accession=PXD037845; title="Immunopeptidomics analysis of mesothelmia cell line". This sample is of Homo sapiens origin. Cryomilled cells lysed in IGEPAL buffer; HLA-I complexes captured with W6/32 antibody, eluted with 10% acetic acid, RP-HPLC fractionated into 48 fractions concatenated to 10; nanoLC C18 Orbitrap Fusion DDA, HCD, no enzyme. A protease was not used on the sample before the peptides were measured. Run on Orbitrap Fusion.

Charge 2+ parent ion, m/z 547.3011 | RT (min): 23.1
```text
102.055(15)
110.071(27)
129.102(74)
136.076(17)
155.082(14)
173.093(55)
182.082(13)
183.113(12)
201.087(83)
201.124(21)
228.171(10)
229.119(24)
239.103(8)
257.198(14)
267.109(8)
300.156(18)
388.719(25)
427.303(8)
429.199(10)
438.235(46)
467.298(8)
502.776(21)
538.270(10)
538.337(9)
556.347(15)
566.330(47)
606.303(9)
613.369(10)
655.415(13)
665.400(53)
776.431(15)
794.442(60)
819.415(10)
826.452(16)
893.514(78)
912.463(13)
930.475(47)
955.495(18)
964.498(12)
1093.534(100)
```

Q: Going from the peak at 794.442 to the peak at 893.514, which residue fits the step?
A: The gap amounts to 99.072; the matching residue is valine (V) at residue mass 99.068.

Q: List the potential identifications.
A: AEVEVKKAGY (0.99)

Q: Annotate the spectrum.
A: 102.055 = E immonium, 136.076 = Y immonium, 173.093 = a2, 182.082 = y1, 201.087 = b2, 201.124 = int(EV-28), 228.171 = int(VK), 229.119 = int(EV), 239.103 = y2, 257.198 = int(KK), 300.156 = b3, 388.719 = y7-18^2, 427.303 = int(VKKA), 429.199 = b4, 438.235 = y4, 502.776 = y9-18^2, 566.330 = y5, 665.400 = y6, 776.431 = y7-18, 794.442 = y7, 893.514 = y8

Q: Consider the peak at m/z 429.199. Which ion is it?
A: The peak at m/z 429.199 is the ion b4, which here means the first 4 residues (AEVE), charge 1+.

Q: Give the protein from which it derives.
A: Intermembrane lipid transfer protein VPS13A (VPS13A, Q96RL7), residues 405 to 414.

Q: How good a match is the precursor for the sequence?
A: Calc. m/z 547.2980, error +5.6 ppm.

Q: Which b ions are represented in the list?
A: b2, b3 and b4.